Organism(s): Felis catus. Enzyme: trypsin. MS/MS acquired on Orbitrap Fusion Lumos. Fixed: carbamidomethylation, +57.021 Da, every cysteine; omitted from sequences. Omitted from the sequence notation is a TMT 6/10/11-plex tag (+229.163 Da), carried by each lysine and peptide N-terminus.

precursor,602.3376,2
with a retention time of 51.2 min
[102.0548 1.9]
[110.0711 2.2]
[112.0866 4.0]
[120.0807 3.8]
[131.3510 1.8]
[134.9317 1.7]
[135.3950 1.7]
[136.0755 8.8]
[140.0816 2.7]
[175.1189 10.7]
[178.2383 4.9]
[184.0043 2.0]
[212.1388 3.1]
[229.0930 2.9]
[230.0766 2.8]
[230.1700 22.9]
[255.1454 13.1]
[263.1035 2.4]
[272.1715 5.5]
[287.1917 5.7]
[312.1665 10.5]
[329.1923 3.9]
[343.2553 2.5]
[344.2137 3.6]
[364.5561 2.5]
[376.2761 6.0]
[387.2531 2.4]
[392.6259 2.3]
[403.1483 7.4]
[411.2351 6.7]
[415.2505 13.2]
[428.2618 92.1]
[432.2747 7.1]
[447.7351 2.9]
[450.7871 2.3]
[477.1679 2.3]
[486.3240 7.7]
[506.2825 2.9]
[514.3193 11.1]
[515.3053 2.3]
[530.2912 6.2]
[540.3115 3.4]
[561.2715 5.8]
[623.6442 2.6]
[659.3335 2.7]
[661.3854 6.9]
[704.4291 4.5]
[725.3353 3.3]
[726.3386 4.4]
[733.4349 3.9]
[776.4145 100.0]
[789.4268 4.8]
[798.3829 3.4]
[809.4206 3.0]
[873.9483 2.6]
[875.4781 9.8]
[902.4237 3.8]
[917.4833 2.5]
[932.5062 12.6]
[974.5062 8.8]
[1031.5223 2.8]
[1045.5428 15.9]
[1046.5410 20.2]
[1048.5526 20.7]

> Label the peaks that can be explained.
[(175.1189, "y1+"), (272.1715, "y2+"), (329.1923, "y3+"), (428.2618, "y4+"), (917.4833, "y9+"), (287.1917, "b1+"), (776.4145, "b6+"), (875.4781, "b7+"), (932.5062, "b8+"), (255.1454, "y2-NH3+"), (312.1665, "y3-NH3+"), (411.2351, "y4-NH3+"), (112.0866, "imm R-NH3"), (120.0807, "imm F"), (230.1700, "intact tag")]

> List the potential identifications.
GPSFASVGPR
Probability correct: 0.95

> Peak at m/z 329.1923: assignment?
m/z 329.1923 corresponds to y3+, i.e. the last 3 residues (GPR), charge 1+.

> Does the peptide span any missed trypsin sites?
There are none.

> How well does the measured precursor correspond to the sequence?
Calculation gives m/z 602.3378, hence an error of -0.3 ppm.